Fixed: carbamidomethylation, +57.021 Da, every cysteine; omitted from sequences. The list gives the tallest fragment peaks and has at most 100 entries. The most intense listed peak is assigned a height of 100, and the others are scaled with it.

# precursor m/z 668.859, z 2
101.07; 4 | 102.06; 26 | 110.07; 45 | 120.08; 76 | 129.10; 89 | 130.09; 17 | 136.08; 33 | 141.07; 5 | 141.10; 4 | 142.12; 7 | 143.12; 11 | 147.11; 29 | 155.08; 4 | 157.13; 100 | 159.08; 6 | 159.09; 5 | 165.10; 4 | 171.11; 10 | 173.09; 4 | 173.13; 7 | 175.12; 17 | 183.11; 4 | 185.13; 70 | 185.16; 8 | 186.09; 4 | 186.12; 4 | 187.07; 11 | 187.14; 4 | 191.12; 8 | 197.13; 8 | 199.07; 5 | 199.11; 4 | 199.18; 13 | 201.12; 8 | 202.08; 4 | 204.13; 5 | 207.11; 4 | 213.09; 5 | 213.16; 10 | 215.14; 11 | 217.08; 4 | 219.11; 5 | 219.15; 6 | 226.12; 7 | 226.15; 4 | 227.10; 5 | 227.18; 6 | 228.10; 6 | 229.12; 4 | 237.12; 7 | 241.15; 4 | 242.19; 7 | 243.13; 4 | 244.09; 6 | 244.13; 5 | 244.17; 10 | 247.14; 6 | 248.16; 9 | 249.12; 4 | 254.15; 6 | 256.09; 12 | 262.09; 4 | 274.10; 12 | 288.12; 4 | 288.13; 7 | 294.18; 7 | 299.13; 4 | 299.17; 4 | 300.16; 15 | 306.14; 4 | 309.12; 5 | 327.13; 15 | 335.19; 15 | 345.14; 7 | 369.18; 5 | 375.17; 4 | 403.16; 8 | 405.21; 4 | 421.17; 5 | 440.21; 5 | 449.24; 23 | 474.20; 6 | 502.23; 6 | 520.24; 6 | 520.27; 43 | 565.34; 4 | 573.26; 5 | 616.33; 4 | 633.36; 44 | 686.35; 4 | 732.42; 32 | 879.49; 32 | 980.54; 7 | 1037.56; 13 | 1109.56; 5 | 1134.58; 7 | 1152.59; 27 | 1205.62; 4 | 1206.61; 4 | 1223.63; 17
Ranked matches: {"IADGTFVIANSTK": "99%"}
Modifications: none
Theoretical neutral mass: 1335.7034 Da
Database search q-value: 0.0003
Protein's organism: Coprothermobacter proteolyticus
Precursor neutral mass: 1335.703 Da
Residues the ladder does not order: none
Fragment ions: Imm-F 120.08 | y1-H2O 129.10 | y1-NH3 130.09 | internal-GT-H2O 141.07 | y1 147.11 | a2 157.13 | internal-GT 159.08 | b2 185.13 | internal-VI-CO 185.16 | internal-AN 186.09 | internal-AD 187.07 | internal-NS 202.08 | internal-VI 213.16 | internal-FV-CO 219.15 | internal-ADG 244.09 | internal-FV 247.14 | y2 248.16 | internal-TF 249.12 | internal-DGT-H2O 256.09 | internal-DGT 274.10 | internal-GTF-H2O 288.13 | internal-IAN 299.17 | b3 300.16 | internal-GTF 306.14 | y3 335.19 | internal-ADGT 345.14 | internal-GTFV 405.21 | internal-DGTF 421.17 | b5-H2O 440.21 | y4 449.24 | y5 520.27 | y6-NH3 616.33 | y6 633.36 | b7-H2O 686.35 | y7 732.42 | y8 879.49 | y9 980.54 | y10 1037.56 | y11-H2O 1134.58 | y11 1152.59 | y12-H2O 1205.62 | y12 1223.63

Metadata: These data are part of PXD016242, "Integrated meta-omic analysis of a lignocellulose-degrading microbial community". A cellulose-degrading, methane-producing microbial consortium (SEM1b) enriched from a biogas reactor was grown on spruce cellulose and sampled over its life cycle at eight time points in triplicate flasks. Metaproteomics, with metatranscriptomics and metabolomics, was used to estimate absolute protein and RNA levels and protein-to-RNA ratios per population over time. The protease used was trypsin. Data were collected with HCD fragmentation on Q Exactive.